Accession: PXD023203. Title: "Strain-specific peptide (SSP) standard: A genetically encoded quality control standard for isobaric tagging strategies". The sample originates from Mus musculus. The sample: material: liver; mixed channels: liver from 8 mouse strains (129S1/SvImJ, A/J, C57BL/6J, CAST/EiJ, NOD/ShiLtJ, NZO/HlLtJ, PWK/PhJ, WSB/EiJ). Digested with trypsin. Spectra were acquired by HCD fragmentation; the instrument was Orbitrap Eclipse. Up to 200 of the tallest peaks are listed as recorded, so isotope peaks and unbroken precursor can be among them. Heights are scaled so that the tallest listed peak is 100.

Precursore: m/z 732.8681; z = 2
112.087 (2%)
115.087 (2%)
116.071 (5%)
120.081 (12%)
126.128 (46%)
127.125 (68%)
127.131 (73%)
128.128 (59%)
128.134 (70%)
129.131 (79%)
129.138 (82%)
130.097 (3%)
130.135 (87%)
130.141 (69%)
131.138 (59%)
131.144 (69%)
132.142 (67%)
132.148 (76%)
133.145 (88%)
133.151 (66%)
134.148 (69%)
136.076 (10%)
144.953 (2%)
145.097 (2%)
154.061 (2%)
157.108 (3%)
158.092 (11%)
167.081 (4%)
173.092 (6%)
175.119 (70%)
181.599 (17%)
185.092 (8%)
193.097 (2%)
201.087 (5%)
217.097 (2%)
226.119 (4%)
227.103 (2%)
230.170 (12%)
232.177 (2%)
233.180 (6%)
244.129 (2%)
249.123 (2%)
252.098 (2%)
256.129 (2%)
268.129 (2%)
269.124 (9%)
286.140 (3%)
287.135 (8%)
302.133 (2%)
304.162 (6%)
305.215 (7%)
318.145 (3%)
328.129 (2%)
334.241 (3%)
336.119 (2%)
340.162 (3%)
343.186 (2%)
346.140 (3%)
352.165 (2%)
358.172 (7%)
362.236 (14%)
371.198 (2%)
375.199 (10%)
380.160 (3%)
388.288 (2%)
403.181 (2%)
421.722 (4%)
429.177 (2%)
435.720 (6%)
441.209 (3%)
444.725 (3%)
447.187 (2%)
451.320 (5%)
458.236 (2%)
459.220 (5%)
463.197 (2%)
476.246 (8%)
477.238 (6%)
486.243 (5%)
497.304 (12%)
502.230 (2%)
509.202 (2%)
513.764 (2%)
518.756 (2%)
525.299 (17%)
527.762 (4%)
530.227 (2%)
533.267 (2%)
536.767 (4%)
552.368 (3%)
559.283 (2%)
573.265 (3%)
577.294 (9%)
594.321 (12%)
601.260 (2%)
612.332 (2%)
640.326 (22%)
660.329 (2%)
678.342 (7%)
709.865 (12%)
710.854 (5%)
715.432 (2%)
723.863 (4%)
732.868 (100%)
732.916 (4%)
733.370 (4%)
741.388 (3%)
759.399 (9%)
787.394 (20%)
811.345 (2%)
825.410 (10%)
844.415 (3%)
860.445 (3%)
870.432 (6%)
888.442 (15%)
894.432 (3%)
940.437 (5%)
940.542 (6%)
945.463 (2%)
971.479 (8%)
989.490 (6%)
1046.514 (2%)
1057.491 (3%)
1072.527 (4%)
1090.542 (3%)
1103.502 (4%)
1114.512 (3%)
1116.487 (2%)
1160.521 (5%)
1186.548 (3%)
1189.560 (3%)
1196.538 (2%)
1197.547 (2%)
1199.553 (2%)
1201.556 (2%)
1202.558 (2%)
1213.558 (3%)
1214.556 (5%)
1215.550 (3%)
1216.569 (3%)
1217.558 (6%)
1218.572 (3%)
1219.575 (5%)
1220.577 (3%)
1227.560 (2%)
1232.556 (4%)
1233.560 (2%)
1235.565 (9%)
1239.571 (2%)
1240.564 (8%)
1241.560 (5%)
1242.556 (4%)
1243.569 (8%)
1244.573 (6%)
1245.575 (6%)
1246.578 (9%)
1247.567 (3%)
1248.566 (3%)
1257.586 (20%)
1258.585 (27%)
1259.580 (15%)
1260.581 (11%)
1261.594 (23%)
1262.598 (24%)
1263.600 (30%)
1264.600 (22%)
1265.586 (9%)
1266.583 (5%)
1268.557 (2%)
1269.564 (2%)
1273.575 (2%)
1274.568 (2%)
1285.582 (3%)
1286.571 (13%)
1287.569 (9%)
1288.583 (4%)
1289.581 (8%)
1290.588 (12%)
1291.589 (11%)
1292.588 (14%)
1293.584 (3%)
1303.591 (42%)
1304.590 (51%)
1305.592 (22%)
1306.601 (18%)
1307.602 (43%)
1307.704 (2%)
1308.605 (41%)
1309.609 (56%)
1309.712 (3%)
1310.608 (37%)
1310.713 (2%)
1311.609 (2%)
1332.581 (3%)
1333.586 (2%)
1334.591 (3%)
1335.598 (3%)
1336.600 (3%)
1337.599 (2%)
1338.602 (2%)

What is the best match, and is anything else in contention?
(+304.21)-GYS(+27.99)FTTTAER (0.90)

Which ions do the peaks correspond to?
y1 175.12 | y2 304.16 | y3 375.20 | y4 476.25 | y5 577.29 | y6 678.34 | y7 825.41 | y8 940.44 | y9 1103.50 | b1 362.24 | b2 525.30 | b3 640.33 | b4 787.39 | b5 888.44 | b6 989.49 | b7 1090.54 | y1-H2O 157.11 | y1-NH3 158.09 | y2-NH3 287.14 | y3-NH3 358.17 | y4-H2O 458.24 | y4-NH3 459.22 | y5-H2O 559.28 | y6-H2O 660.33 | b5-H2O 870.43 | b6-H2O 971.48 | b7-H2O 1072.53 | a1 334.24 | a2 497.30 | a3 612.33 | a4 759.40 | a5 860.45 | parent-H2O++ 723.86 | parent++ 732.87 | TAE internal 302.13 | TTAE internal 403.18 | immonium R-NH3 112.09 | immonium F 120.08 | immonium Y 136.08 | tag ion 305.22 | reporter 126.13 | reporter 127.13 | reporter 127.13 | reporter 128.13 | reporter 128.13 | reporter 129.13 | reporter 129.14 | reporter 130.14 | reporter 130.14 | reporter 131.14 | reporter 131.14 | reporter 132.14 | reporter 132.15 | reporter 133.15 | reporter 133.15 | reporter 134.15 | parent++ isotope 733.37

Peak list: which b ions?
b1, b2, b3, b4, b5, b6 and b7.

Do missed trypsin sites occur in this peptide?
There are none.

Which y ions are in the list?
y1, y2, y3, y4, y5, y6, y7, y8 and y9.

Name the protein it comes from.
Actin, cytoplasmic 2 (Actg1, P63260), residues 197 to 206; number of other genes with the same peptide: 1.